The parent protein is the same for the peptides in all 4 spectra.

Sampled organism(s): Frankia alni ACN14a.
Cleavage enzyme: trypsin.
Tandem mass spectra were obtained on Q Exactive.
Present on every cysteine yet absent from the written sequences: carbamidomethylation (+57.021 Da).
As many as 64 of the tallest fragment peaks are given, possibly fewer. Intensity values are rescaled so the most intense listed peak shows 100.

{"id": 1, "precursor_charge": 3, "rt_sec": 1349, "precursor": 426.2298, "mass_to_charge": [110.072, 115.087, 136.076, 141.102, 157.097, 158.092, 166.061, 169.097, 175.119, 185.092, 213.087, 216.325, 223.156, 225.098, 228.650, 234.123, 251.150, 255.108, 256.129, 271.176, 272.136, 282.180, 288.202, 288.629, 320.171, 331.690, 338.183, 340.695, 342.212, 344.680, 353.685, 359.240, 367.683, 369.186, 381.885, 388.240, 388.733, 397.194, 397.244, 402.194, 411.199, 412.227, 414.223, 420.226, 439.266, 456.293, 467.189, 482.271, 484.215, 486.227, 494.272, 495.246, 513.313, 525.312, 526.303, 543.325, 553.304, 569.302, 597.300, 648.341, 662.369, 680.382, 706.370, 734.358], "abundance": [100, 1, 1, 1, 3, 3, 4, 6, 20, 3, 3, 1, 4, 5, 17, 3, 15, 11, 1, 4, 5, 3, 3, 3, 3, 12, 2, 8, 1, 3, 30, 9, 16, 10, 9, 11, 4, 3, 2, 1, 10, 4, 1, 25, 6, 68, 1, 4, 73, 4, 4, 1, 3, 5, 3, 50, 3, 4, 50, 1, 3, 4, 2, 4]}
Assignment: DRPDLHSPALR, probability 0.99
Labelled peaks:
- 110.072: immonium H
- 141.102: PA-CO internal
- 157.097: SP-CO internal
- 158.092: y1-NH3
- 169.097: PA internal
- 175.119: y1
- 185.092: SP internal
- 213.087: PD internal
- 223.156: LH-CO internal
- 225.098: HS internal
- 228.650: y4 2+
- 251.150: LH internal
- 255.108: b2-NH3
- 256.129: SPA internal
- 271.176: y2-NH3
- 272.136: b2
- 282.180: PAL internal
- 288.202: y2
- 320.171: LHS-H2O internal
- 331.690: y6-H2O 2+
- 338.183: LHS internal
- 340.695: y6 2+
- 342.212: y3-NH3
- 359.240: y3
- 367.683: b6 2+
- 369.186: b3
- 402.194: b7-H2O 2+
- 411.199: b7 2+
- 420.226: prec-H2O 3+
- 439.266: y4-NH3
- 456.293: y4
- 467.189: b4-NH3
- 482.271: RPDL internal
- 484.215: b4
- 494.272: y9-H2O 2+
- 495.246: b9 2+
- 525.312: y5-H2O
- 526.303: y5-NH3
- 543.325: y5
- 569.302: a5
- 597.300: b5
- 662.369: y6-H2O
- 680.382: y6
- 734.358: b6

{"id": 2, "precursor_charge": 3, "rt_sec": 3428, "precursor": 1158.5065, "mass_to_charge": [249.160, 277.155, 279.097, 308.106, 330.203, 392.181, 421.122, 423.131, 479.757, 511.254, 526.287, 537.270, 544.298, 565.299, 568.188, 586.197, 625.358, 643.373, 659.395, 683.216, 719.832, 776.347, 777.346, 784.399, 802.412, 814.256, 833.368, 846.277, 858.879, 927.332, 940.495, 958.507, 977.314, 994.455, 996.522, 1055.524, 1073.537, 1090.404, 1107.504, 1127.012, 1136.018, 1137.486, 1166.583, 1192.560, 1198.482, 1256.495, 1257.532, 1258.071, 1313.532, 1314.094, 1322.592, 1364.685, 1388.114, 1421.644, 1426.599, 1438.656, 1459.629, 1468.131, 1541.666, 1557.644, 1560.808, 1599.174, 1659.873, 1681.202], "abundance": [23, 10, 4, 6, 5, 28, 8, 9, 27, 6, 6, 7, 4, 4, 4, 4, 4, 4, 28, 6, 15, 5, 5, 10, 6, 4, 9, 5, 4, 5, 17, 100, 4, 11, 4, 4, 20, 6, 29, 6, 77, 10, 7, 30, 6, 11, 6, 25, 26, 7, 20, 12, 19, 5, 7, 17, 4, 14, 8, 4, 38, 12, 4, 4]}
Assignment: IYDFCMEMLGPEGTLYDSYDDPSDSLQRR, probability 0.99
Labelled peaks:
- 249.160: a2
- 277.155: b2
- 279.097: YD internal
- 308.106: FC internal
- 330.203: y5 2+
- 392.181: b3
- 421.122: CME internal
- 423.131: DFC internal
- 479.757: y8 2+
- 537.270: y9 2+
- 568.188: FCME internal
- 586.197: YDFC internal
- 659.395: y5
- 719.832: y12 2+
- 777.346: y13 2+
- 858.879: y14 2+
- 940.495: y8-H2O
- 958.507: y8
- 994.455: y17 2+
- 1055.524: y9-H2O
- 1073.537: y9
- 1090.404: b8
- 1107.504: y19 2+
- 1127.012: y20-H2O 2+
- 1136.018: y20 2+
- 1192.560: y21 2+
- 1258.071: y22 2+
- 1322.592: y23 2+
- 1388.114: y24 2+
- 1438.656: y12
- 1459.629: y25-NH3 2+
- 1468.131: y25 2+
- 1541.666: y26 2+
- 1599.174: y27 2+

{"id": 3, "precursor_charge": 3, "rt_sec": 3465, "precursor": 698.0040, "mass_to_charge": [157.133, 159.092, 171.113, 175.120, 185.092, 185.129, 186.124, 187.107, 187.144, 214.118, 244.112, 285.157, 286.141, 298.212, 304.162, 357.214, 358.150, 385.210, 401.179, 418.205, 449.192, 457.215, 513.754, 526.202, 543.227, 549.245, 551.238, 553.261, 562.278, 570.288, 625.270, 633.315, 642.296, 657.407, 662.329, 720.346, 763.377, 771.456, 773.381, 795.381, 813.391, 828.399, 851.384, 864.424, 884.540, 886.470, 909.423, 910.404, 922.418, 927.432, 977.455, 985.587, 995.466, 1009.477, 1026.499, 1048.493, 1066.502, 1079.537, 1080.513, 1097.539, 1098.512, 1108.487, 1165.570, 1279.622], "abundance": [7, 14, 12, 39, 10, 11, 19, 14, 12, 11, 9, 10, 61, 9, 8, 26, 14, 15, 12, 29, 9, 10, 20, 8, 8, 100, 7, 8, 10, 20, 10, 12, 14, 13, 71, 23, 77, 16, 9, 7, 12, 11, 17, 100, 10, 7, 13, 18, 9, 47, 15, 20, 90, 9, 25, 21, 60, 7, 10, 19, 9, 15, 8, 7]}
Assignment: LGDVGQGWNVAMTTLMNER, probability 0.99
Labelled peaks:
- 159.092: immonium W
- 171.113: b2
- 175.120: y1
- 186.124: NV-CO internal
- 214.118: NV internal
- 285.157: VGQ internal
- 286.141: b3
- 304.162: y2
- 357.214: a4
- 358.150: GWN internal
- 385.210: b4
- 401.179: y3-NH3
- 418.205: y3
- 549.245: y4
- 553.261: b6-NH3
- 570.288: b6
- 662.329: y5
- 763.377: y6
- 795.381: b8-H2O
- 813.391: b8
- 864.424: y7
- 909.423: b9-H2O
- 910.404: b9-NH3
- 927.432: b9
- 977.455: y8-H2O
- 995.466: y8
- 1009.477: b10-NH3
- 1026.499: b10
- 1048.493: y9-H2O
- 1066.502: y9
- 1079.537: b11-H2O
- 1080.513: b11-NH3
- 1097.539: b11
- 1165.570: y10
- 1279.622: y11

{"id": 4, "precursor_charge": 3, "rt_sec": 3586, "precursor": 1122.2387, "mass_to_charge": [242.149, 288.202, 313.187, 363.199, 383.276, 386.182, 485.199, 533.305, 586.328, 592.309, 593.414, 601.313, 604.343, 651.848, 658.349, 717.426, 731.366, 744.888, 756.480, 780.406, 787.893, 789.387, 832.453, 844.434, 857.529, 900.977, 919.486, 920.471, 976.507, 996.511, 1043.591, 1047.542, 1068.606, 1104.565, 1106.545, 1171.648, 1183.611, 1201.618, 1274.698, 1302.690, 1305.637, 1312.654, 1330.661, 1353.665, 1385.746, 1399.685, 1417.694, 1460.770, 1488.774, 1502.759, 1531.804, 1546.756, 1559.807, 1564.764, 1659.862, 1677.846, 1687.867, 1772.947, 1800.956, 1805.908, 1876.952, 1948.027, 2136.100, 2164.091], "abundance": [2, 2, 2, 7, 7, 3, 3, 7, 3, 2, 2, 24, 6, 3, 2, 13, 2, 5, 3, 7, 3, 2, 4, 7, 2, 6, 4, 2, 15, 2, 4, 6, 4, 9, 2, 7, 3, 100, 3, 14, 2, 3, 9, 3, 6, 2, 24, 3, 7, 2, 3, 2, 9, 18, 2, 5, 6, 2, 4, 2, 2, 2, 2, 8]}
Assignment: LLRPLYTGEQMWAQLFSEPGAGSDLAGLSTR, probability 0.99
Labelled peaks:
- 242.149: QL internal
- 288.202: b5-H2O 2+
- 313.187: AQL internal
- 363.199: y3
- 383.276: b3
- 386.182: WAQ internal
- 485.199: PGAGSD internal
- 533.305: y5
- 586.328: b10 2+
- 592.309: y13-H2O 2+
- 593.414: b5
- 601.313: y13 2+
- 604.343: y6
- 651.848: b11 2+
- 717.426: y7
- 744.888: b12 2+
- 756.480: b6
- 780.406: b13 2+
- 832.453: y8
- 844.434: b14 2+
- 857.529: b7
- 900.977: b15 2+
- 919.486: y9
- 976.507: y10
- 1043.591: b9
- 1047.542: y11
- 1104.565: y12
- 1171.648: b10
- 1183.611: y13-H2O
- 1201.618: y13
- 1274.698: a11
- 1302.690: b11
- 1312.654: y14-H2O
- 1330.661: y14
- 1399.685: y15-H2O
- 1417.694: y15
- 1460.770: a12
- 1488.774: b12
- 1531.804: a13
- 1546.756: y16-H2O
- 1559.807: b13
- 1564.764: y16
- 1659.862: a14
- 1677.846: y17
- 1687.867: b14
- 1772.947: a15
- 1800.956: b15
- 1805.908: y18
- 1876.952: y19
- 1948.027: b16
- 2136.100: a18
- 2164.091: b18

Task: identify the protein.
Acyl-CoA dehydrogenase (FRAAL0378, Q0RTP4).

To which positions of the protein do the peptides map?
LLRPLYTGEQMWAQLFSEPGAGSDLAGLSTR (85-115), LGDVGQGWNVAMTTLMNER (199-217), DRPDLHSPALR (241-251), IYDFCMEMLGPEGTLYDSYDDPSDSLQRR (298-326).

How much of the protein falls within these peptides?
The coverage comes to 90 of 372 residues, or 24%.